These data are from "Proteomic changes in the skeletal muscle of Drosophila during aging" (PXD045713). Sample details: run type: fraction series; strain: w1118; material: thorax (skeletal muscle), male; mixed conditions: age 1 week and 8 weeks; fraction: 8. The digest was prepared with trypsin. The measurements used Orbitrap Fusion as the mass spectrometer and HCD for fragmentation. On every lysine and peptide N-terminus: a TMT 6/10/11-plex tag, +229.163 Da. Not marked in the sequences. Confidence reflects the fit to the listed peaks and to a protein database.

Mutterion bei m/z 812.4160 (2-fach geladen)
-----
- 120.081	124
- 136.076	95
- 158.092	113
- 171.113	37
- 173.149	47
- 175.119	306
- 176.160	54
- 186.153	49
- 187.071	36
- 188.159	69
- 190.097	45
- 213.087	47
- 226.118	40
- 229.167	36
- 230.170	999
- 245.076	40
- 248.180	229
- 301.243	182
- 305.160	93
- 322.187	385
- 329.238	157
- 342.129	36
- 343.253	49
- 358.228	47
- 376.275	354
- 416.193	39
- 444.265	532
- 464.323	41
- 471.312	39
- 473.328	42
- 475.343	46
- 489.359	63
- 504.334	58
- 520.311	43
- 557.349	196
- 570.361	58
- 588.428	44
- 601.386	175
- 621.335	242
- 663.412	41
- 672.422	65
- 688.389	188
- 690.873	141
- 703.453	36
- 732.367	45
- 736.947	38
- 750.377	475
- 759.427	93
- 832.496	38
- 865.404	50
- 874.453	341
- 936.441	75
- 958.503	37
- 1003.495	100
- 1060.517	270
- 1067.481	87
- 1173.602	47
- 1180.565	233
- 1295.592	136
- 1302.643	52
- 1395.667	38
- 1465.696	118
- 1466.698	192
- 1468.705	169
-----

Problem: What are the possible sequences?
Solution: VDLMADEGIEFR
Conf.: near certain

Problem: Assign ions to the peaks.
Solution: 230.17 -> whole tag, 444.27 -> b2, 750.38 -> y6, 322.19 -> y2, 874.45 -> b6, 175.12 -> y1, 1060.52 -> b8, 621.34 -> y5, 1180.57 -> y10, 557.35 -> b3, 688.39 -> b4, 301.24 -> a1, 329.24 -> b1, 1295.59 -> y11, 120.08 -> immonium F, 158.09 -> y1-NH3, 1003.50 -> b7, 759.43 -> b5, 305.16 -> y2-NH3, 1067.48 -> y9, 936.44 -> y8, 1302.64 -> b10, 865.40 -> y7, 1173.60 -> b9, 732.37 -> y6-H2O, 245.08 -> DE internal, 171.11 -> GI internal, 187.07 -> AD internal

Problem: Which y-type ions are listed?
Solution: y1, y2, y5, y6, y7, y8, y9, y10 and y11.